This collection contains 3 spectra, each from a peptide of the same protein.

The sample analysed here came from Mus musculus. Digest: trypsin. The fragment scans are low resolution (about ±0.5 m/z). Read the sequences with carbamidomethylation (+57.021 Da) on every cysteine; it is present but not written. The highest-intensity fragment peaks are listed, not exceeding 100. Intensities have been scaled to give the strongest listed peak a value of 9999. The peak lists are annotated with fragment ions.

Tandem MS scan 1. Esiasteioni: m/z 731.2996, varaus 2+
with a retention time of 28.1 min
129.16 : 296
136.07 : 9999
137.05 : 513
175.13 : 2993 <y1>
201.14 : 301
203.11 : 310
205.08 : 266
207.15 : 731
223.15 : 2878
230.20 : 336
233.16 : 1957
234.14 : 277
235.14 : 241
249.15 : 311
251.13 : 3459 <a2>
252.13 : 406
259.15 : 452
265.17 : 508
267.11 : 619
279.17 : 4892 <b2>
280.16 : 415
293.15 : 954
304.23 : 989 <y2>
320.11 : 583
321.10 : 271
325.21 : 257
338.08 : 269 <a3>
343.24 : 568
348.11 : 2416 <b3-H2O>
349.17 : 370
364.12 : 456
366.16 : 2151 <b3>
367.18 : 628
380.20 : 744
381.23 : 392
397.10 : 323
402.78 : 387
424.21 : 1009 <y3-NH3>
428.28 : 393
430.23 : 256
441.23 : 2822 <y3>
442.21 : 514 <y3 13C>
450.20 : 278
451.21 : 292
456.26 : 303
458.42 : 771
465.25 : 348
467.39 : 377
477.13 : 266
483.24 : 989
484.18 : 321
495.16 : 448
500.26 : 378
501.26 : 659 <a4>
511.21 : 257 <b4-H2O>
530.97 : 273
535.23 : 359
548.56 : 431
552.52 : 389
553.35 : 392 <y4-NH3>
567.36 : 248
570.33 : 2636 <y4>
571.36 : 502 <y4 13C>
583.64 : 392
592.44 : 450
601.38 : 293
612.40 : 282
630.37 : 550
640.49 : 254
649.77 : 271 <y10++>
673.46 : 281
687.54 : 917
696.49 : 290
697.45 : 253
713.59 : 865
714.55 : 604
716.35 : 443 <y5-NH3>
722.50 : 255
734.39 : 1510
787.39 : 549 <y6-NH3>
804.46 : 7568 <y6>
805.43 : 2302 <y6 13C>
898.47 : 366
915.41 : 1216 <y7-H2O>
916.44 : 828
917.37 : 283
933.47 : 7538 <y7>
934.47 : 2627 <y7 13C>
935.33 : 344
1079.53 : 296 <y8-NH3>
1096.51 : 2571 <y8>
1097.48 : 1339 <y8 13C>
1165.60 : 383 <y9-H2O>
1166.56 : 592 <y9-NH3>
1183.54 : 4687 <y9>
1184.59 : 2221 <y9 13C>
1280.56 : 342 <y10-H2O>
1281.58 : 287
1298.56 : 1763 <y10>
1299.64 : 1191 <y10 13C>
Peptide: YDSYEAYEHER
Match probability: 99%

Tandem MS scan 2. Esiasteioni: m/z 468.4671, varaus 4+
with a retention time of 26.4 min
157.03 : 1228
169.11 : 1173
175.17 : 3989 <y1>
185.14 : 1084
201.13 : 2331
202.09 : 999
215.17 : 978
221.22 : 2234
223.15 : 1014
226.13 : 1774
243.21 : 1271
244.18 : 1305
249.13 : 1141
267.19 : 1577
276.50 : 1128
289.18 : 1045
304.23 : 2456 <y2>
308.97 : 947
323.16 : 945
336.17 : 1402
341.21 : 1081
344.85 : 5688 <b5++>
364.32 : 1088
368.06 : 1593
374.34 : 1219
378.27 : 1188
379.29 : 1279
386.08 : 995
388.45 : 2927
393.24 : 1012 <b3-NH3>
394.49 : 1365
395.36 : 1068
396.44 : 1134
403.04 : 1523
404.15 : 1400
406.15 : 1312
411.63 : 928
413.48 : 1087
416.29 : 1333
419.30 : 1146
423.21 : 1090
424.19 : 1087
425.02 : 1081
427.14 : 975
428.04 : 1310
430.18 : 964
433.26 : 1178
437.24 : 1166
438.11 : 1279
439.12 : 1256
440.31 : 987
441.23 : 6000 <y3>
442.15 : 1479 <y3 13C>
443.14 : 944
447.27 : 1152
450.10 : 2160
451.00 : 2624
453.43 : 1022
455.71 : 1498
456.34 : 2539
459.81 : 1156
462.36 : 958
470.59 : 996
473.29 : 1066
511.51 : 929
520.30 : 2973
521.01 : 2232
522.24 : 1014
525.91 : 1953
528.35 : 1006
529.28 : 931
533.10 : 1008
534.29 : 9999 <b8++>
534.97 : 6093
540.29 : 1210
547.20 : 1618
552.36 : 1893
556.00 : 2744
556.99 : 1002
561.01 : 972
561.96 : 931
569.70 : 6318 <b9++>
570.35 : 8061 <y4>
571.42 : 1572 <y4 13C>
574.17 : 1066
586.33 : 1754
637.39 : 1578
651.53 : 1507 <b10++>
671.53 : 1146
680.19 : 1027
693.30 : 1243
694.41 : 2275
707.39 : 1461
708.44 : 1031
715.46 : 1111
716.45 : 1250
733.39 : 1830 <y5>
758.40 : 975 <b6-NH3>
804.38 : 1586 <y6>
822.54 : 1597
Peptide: RPRYDSYEAYEHER
Match probability: 99%

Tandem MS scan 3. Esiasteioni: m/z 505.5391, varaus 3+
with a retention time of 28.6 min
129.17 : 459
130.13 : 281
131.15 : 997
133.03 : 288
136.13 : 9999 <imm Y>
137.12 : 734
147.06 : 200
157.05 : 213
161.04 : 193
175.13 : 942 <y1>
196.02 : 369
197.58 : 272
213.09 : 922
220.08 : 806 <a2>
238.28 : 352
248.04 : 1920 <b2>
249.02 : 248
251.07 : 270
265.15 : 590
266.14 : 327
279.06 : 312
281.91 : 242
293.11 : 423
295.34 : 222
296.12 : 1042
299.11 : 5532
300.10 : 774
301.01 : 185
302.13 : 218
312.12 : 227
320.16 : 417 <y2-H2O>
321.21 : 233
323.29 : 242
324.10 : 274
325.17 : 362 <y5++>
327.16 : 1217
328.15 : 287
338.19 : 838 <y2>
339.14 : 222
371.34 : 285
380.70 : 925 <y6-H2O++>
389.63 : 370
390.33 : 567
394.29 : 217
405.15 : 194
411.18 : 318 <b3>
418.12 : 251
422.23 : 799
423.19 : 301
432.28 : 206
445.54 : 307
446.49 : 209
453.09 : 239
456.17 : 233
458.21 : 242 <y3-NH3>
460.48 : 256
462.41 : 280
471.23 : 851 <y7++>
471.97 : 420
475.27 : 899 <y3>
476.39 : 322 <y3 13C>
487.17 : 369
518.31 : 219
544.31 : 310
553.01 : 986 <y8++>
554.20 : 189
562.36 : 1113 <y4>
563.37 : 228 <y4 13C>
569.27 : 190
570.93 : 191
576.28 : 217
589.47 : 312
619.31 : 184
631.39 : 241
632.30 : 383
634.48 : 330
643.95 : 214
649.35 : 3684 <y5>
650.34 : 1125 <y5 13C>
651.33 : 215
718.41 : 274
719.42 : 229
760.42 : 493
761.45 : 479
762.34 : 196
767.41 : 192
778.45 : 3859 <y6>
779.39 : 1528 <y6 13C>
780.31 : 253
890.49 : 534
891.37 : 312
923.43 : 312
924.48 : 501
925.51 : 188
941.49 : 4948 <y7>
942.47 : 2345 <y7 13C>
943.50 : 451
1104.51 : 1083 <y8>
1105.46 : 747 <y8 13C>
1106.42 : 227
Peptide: SCYYYESSHYR
Match probability: 99%

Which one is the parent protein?
Peroxisome proliferator-activated receptor gamma coactivator 1-alpha (Ppargc1a, O70343).

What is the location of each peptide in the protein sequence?
SCYYYESSHYR (598-608), RPRYDSYEAYEHER (630-643), YDSYEAYEHER (633-643).

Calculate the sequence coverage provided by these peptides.
Sequence coverage: 25/797 residues, 3%.